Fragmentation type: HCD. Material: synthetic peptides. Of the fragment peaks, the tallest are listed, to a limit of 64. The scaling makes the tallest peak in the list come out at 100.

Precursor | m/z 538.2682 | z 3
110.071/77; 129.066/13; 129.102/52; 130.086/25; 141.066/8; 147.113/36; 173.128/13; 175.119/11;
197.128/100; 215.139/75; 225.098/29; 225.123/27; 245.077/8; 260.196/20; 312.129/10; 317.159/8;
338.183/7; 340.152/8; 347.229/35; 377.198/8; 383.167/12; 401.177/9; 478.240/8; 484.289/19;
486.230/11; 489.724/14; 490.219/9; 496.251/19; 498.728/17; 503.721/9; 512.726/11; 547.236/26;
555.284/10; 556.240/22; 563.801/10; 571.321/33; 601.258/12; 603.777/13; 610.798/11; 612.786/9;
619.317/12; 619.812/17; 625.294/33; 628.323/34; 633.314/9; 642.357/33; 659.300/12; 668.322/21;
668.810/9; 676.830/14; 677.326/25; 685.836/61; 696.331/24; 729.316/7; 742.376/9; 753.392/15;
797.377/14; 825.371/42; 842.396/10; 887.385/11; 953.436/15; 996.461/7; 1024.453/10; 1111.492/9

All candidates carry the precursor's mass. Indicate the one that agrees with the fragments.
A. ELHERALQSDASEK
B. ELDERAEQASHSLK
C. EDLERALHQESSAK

Which one? B, ELDERAEQASHSLK.

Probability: 0.99
Peak assignments: 110.07 (immonium H) | 215.14 (a2) | 685.84 (y12++) | 129.10 (y1-H2O) | 825.37 (b7-H2O) | 147.11 (y1) | 347.23 (y3) | 628.32 (y11++) | 571.32 (y5) | 625.29 (b5-H2O) | 642.36 (y6) | 225.10 (internal SH) | 225.12 (b2-H2O) | 677.33 (y12-NH3++) | 130.09 (y1-NH3) | 696.33 (b6-H2O) | 260.20 (y2) | 484.29 (y4) | 619.81 (y11-NH3++) | 953.44 (b8-H2O) | 753.39 (y7-NH3) | 676.83 (y12-H2O++) | 383.17 (internal ASHS) | 619.32 (y11-H2O++) | 486.23 (b8++) | 555.28 (y10-NH3++) | 312.13 (internal SHS) | 563.80 (y10++) | 401.18 (internal DER) | 1111.49 (b10-H2O) | 742.38 (y13++) | 340.15 (b3-H2O) | 245.08 (internal DE) | 377.20 (y7-NH3++) | 338.18 (internal HSL)